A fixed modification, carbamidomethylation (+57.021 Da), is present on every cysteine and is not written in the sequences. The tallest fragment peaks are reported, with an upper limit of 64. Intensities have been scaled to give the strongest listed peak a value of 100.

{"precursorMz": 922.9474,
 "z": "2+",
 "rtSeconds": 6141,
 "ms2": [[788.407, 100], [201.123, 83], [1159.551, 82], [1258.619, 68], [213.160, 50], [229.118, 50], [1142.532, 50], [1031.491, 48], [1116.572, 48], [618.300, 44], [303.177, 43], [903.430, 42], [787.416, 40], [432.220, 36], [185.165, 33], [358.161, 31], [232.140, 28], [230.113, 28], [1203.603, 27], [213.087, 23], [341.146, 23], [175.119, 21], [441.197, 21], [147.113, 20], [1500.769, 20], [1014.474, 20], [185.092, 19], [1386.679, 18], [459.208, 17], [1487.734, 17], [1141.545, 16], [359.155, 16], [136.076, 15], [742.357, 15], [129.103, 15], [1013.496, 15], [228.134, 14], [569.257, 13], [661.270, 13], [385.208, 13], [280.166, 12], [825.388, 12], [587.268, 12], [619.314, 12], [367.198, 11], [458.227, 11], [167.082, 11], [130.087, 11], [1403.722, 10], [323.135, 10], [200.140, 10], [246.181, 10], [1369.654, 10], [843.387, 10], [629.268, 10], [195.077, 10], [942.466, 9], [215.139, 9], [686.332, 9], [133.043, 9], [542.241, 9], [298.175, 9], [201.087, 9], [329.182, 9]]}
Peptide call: DIETQVQQDGLWEAGR, 0.99
Mods: none
Elemental formula: C78H121N23O29
Calculated monoisotopic mass: 1843.8701 Da
Share of listed intensity explained: 65%
Backbone bonds with an ion: 13 of 15
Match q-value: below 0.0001
Protein match: GDH/6PGL endoplasmic bifunctional protein (H6pd, Q8CFX1)
Protein positions: 120-135
Species: Mus musculus
Residues whose order the peaks leave open: D1-I2, G10-L11
Fragment ions: 175.119 y1, 200.140 int QV-CO, 201.087 int EA, 201.123 a2, 228.134 int QV, 229.118 b2, 230.113 int TQ, 232.140 y2, 303.177 y3, 329.182 int TQV, 341.146 int ETQ-H2O, 358.161 b3, 359.155 int ETQ, 432.220 y4, 441.197 b4-H2O, 458.227 int ETQV, 459.208 b4, 569.257 b5-H2O, 587.268 b5, 618.300 y5, 686.332 b6, 788.407 y7, 903.430 y8, 1014.474 y9-NH3, 1031.491 y9, 1141.545 y10-H2O, 1142.532 y10-NH3, 1159.551 y10, 1258.619 y11, 1369.654 y12-NH3, 1386.679 y12, 1487.734 y13
Looks chimeric with: VLMPSLSPTMEQGNIVK (2+), giving 147.113 y1, 213.160 b2, 246.181 y2, 1116.572 y10, 1203.603 y11, 1403.722 y13, 1500.769 y14

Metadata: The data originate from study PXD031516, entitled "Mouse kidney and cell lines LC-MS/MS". organism=Mus musculus. The sample: genotype: wild type. Digestion was done with trypsin. The spectra were recorded with HCD fragmentation.